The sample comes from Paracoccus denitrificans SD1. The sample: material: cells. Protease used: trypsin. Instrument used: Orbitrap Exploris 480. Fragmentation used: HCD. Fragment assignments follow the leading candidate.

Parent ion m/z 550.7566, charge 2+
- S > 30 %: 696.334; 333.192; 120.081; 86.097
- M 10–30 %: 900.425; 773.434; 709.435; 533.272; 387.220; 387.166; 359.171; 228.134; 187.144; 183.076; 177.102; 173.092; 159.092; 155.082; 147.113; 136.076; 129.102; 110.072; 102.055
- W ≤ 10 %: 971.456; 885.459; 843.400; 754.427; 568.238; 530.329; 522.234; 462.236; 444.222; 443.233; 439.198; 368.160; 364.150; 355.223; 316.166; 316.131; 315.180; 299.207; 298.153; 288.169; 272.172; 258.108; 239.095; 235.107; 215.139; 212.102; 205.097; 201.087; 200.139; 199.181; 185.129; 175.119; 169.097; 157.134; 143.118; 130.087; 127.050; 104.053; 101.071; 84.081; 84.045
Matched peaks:
147.113: y1
333.192: y2
462.236: y3
533.272: y4
696.334: y5
843.400: y6
900.425: y7
971.456: y8
201.087: b2
258.108: b3
568.238: b5
129.102: y1-H2O
130.087: y1-NH3
315.180: y2-H2O
316.166: y2-NH3
444.222: y3-H2O
183.076: b2-H2O
387.166: b4-H2O
102.055: a1
173.092: a2
177.102: int. GF-CO
205.097: int. GF
235.107: int. YA
316.131: int. EW
364.150: int. YAE
368.160: int. GFY
439.198: int. AGFY
84.045: E-H2O immonium
84.081: K-NH3 immonium
120.081: F immonium
136.076: Y immonium
159.092: W immonium
Sequence: EAGFYAEWK
Reliability: secure, 99%
Alternative assignments: none found
Matched intensity: 61%
Backbone bonds with an ion: 8 of 8
Residues whose order the peaks leave open: none